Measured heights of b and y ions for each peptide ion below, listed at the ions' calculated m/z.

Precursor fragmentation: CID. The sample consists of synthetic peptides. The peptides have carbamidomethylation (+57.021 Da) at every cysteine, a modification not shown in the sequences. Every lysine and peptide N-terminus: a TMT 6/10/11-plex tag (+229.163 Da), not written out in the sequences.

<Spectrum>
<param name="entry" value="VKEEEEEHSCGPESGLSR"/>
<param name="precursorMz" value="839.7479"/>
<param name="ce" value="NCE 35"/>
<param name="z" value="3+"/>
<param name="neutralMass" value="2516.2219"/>
<mz>262.15 329.24 343.75 375.24 408.27 432.26 472.79 481.72 519.29 525.24 537.32 593.77 601.84 648.33 658.29 666.36 686.50 722.81 734.89 745.38 778.40 787.33 802.41 815.54 851.85 858.42 886.93 916.37 944.58 962.44 999.98 1043.49 1049.47 1072.00 1073.62 1095.00 1128.55 1172.06 1186.53 1202.67 1315.57 1331.71 1444.61 1468.77 1555.80 1573.65 1702.70</mz>
<rel>20 40 30 20 90 70 140 20 370 10 270 240 270 20 120 979 60 80 999 260 669 589 470 230 20 170 290 40 120 490 350 50 729 20 130 110 110 190 220 230 70 320 40 20 10 30 10</rel>
<annotation>"y2" "b1" "b2^2+" "y3" "b3^2+" "y4" "b4^2+" "y9^2+" "y5" "y10^2+" "b5^2+" "y11^2+" "b6^2+" "y6" "y12^2+" "b7^2+" "b2" "y13^2+" "b8^2+" "y7" "b9^2+" "y14^2+" "y8" "b3" "y15^2+" "b10^2+" "b11^2+" "y16^2+" "b4" "y9" "b13^2+" "b14^2+" "y10" "b15^2+" "b5" "y17^2+" "b16^2+" "b17^2+" "y11" "b6" "y12" "b7" "y13" "b8" "b9" "y14" "y15"</annotation>
</Spectrum>

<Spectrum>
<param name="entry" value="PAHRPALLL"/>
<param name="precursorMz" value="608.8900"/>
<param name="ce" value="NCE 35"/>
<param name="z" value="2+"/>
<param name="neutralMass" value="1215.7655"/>
<mz>245.19 327.22 346.21 358.27 394.74 398.26 410.26 429.31 430.26 445.78 486.80 526.36 535.32 543.34 682.46 691.42 788.47 819.52 859.51 890.56 972.59 1085.68</mz>
<rel>30 10 110 30 40 190 20 20 120 20 500 160 280 999 130 210 30 230 30 110 70 20</rel>
<annotation>"y2" "b1" "b4^2+" "y3" "b5^2+" "b2" "y7^2+" "y4" "b6^2+" "y8^2+" "b7^2+" "y5" "b3" "b8^2+" "y6" "b4" "b5" "y7" "b6" "y8" "b7" "b8"</annotation>
</Spectrum>

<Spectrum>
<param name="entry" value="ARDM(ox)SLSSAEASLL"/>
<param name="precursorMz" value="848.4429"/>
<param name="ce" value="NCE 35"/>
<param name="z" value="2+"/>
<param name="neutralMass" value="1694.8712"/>
<mz>572.34 582.80 647.32 682.84 719.37 726.35 777.40 782.90 919.49</mz>
<rel>172 69 310 344 34 999 34 827 34</rel>
<annotation>"b3" "b9^2+" "b10^2+" "b11^2+" "b4" "b12^2+" "y8" "b13^2+" "b6"</annotation>
</Spectrum>

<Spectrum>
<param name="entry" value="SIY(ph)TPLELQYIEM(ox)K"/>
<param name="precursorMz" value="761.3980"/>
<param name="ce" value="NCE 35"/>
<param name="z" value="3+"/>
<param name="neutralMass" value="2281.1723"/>
<mz>262.16 317.20 326.68 376.28 383.22 430.29 464.75 523.31 528.78 585.33 649.85 652.35 673.32 706.39 754.92 765.44 774.36 805.44 871.42 926.95 928.50 983.50 984.50 1056.56 1113.54 1169.64 1226.63 1298.69 1354.69 1517.75 1630.83</mz>
<rel>10 20 20 470 50 40 90 410 180 180 220 999 120 80 10 40 280 40 40 40 470 50 569 120 480 20 210 20 150 40 10</rel>
<annotation>"y2^2+" "b1" "y3^2+" "y1" "y4^2+" "b2" "y5^2+" "y2" "y6^2+" "y7^2+" "y8^2+" "y3" "b3" "y9^2+" "y10^2+" "y4" "b4" "y11^2+" "b5" "y12^2+" "y5" "y13^2+" "b6" "y6" "b7" "y7" "b8" "y8" "b9" "b10" "b11"</annotation>
</Spectrum>

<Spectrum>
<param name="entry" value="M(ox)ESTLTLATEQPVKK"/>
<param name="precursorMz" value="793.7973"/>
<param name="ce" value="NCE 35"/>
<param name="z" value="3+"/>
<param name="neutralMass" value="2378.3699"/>
<mz>376.28 465.33 529.36 644.41 929.65 937.57</mz>
<rel>250 749 500 250 999 250</rel>
<annotation>"y1" "y4^2+" "y5^2+" "y7^2+" "y4" "y13^2+"</annotation>
</Spectrum>

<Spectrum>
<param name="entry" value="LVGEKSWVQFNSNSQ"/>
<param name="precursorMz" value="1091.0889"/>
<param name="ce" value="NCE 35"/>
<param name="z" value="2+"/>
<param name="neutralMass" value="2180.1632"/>
<mz>343.25 442.32 499.34 549.23 628.39 629.88 679.42 696.29 743.45 777.40 816.98 824.35 870.43 874.00 917.52 919.97 923.42 974.54 985.64 1018.05 1072.68 1196.53 1258.76 1357.82 1485.88 1553.79 1632.95 1682.83 1739.85 1746.99 1834.03 1838.92 1948.07</mz>
<rel>123 150 123 68 246 178 219 82 342 68 287 82 192 794 356 55 219 972 233 999 452 41 356 766 342 96 110 27 123 68 14 41 14</rel>
<annotation>"b1" "b2" "b3" "y5" "b4" "b7^2+" "b8^2+" "y6" "b9^2+" "y11^2+" "b10^2+" "y7" "y13^2+" "b11^2+" "b12^2+" "y14^2+" "y8" "b13^2+" "b5" "b14^2+" "b6" "y10" "b7" "b8" "b9" "y11" "b10" "y12" "y13" "b11" "b12" "y14" "b13"</annotation>
</Spectrum>

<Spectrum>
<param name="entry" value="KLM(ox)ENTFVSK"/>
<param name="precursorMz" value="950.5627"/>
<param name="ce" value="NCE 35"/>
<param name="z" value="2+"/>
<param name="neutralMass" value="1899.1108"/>
<mz>376.28 463.31 527.29 562.38 587.43 596.34 657.35 669.88 700.51 709.44 719.41 762.93 810.49 847.55 924.54 976.59 1053.58 1090.63 1191.68 1200.61 1313.70 1338.75 1437.82 1524.85</mz>
<rel>629 999 30 480 889 50 20 140 350 420 280 120 200 120 739 330 310 200 150 220 360 240 539 140</rel>
<annotation>"y1" "y2" "y7^2+" "y3" "b1" "b6^2+" "y9^2+" "b7^2+" "b2" "y4" "b8^2+" "b9^2+" "y5" "b3" "y6" "b4" "y7" "b5" "b6" "y8" "y9" "b7" "b8" "b9"</annotation>
</Spectrum>